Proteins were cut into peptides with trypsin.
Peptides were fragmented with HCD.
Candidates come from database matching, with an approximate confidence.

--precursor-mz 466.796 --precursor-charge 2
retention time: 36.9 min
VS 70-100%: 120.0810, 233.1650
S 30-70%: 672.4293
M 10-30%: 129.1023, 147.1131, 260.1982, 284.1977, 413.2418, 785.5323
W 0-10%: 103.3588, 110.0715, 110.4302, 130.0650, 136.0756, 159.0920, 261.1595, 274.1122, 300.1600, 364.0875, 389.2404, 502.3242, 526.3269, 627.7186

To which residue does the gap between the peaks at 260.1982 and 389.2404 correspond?
The spacing comes out at 129.0422. That corresponds to glutamate (E), residue mass 129.0426.

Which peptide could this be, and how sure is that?
FIGLLEIK (confidence 0.99)

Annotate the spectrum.
120.0810 Imm-F
233.1650 a2
672.4293 y6
413.2418 int(GLLE)
260.1982 y2
147.1131 y1
284.1977 int(IGL)
129.1023 y1-18
502.3242 y4
261.1595 b2
389.2404 y3

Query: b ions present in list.
b2.

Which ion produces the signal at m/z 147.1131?
m/z 147.1131 is due to y1, that is, the last residue (K), charge 1+.

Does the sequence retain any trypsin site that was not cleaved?
Missed sites: 0.

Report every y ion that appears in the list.
y1, y2, y3, y4 and y6.